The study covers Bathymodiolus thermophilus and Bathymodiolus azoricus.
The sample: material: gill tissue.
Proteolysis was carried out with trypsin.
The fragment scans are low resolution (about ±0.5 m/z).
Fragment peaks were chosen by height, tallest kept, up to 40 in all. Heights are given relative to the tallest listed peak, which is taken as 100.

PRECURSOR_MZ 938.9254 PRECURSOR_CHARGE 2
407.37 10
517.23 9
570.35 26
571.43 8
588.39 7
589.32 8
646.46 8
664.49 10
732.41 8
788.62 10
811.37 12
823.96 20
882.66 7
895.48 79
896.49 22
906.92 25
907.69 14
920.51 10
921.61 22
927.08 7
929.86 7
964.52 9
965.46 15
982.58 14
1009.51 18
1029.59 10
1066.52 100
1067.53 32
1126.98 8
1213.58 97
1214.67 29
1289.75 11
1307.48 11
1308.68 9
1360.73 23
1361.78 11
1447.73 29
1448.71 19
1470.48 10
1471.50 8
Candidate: TEAQSFFGNPEVYMEK [99%]
Formula: C84H121N19O28S
Precursor mass error: +0.7 ppm
Intensity explained: 78%
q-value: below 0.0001
Neutral mass: 1875.836 Da
Order not fixed by the main ion series: T1-E2, P10-V12, M14-K16
Matched peaks: 407.37 y3, 517.23 b5, 570.35 y4, 571.43 y4 M+1, 646.46 b6-18, 664.49 b6, 788.62 y13^2+, 811.37 b7, 823.96 y14^2+, 895.48 y7, 896.49 y7 M+1, 929.86 precursor-18^2+, 964.52 b9-18, 965.46 b9-17, 982.58 b9, 1009.51 y8, 1066.52 y9, 1067.53 y9 M+1, 1213.58 y10, 1214.67 y10 M+1, 1360.73 y11, 1361.78 y11 M+1, 1447.73 y12, 1448.71 y12 M+1